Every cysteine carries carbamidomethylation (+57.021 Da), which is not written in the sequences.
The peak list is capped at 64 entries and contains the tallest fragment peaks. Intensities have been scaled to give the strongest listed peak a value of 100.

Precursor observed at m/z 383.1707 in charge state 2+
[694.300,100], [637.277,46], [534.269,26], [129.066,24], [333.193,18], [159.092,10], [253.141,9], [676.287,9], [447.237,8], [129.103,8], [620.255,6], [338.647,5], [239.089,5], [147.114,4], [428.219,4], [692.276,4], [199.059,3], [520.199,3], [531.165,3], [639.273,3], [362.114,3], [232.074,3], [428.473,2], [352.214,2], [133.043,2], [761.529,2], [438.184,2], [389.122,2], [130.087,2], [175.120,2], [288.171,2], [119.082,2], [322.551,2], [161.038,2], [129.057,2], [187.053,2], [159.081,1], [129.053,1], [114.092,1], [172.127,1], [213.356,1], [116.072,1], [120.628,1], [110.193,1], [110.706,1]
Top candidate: ACSNWK
Confidence in the match: very strong, 99%
PTMs: only the fixed ones | Molecular formula: C32H48N10O10S | Calculated mass: 764.3276 Da | Precursor error: -0.9 ppm | Share of listed intensity explained: 58% | Cleavages seen: 5 of 5 | Organism: Homo sapiens
Fragment assignments:
y_1-H2O	129.103
y_1-NH3	130.087
imm. C(cam)	133.043
y_1	147.114
imm. W	159.092
b_2	232.074
y_2	333.193
y_5-H2O(2+)	338.647
internal CSN	362.114
y_3	447.237
y_4	534.269
y_5-H2O	676.287
y_5	694.300

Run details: Organism(s): Homo sapiens. For these spectra the fragmentation method was HCD.